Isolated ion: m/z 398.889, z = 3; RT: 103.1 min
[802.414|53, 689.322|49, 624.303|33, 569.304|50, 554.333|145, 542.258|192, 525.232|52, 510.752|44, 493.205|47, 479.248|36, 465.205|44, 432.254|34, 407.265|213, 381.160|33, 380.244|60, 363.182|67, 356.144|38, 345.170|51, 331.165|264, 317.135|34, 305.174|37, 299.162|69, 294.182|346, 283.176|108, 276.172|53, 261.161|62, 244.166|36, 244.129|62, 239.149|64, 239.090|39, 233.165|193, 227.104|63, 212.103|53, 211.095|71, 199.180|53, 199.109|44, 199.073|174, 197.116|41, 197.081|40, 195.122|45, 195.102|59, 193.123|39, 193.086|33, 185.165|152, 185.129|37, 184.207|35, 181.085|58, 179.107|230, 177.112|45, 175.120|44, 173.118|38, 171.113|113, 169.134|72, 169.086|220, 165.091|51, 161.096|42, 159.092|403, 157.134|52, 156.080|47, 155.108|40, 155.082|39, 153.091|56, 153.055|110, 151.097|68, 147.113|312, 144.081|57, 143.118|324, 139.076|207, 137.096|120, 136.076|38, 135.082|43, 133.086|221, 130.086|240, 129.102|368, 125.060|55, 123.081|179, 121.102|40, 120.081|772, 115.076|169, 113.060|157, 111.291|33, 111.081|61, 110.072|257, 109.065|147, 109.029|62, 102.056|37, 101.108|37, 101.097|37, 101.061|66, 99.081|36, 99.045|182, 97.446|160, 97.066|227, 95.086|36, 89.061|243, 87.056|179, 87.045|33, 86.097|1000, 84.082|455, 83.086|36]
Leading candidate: KDSPNVFLFK
ID confidence: near certain, 99%
PTMs: none
Calculated mass: 1193.6445 Da
Intensity explained: 40%
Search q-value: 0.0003
Species: Mus musculus
Order taken from the database: K1-D2, P4-N5
Fragment matches: immonium K-NH3 at 84.082 | immonium L/I at 86.097 | immonium N at 87.056 | a1 at 101.108 | immonium F at 120.081 | y1-H2O at 129.102 | y1-NH3 at 130.086 | y1 at 147.113 | b2-NH3 at 227.104 | b2 at 244.129 | y2-H2O at 276.172 | y2 at 294.182 | b3 at 331.165 | y3 at 407.265 | b5-NH3 at 525.232 | b5 at 542.258 | y4 at 554.333 | b6-NH3 at 624.303

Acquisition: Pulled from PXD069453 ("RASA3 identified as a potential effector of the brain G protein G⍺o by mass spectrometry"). The sample derives from Mus musculus. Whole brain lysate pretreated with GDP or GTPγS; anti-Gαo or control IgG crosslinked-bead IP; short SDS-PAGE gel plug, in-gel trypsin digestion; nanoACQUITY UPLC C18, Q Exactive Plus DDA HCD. The sample: material: whole brain lysate immunoprecipitate; treatment: anti-Gαo IP, GTPγS; dose: 100 µM nucleotide; extract: gel plug in-gel tryptic digest. enzyme=trypsin. Tandem mass spectra were obtained on Q Exactive Plus by means of HCD fragmentation.